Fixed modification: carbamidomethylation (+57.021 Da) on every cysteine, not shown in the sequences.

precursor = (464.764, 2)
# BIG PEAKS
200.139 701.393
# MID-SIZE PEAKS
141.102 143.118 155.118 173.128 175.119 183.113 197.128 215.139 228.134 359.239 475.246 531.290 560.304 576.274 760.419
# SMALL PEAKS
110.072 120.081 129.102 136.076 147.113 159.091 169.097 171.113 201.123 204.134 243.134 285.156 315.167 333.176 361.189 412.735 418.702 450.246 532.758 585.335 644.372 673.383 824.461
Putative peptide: NIGLGDIAR
Match probability: 99%
PTMs: none
Elemental formula: C39H69N13O13
Calculated monoisotopic mass: 927.5138 Da
Backbone bonds with an ion: 5 of 8
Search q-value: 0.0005
Order not shown by the fragments: N1-I2, G5-D6, I7-A8
Peak labels: int. IG-CO = 143.12, int. IG = 171.11, y1 = 175.12, a2 = 200.14, b2 = 228.13, b3 = 285.16, y3 = 359.24, y5 = 531.29, y6 = 644.37, y7 = 701.39

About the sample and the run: Peptides were generated by digestion with trypsin. Instrument: Q Exactive HF (fragmentation by HCD).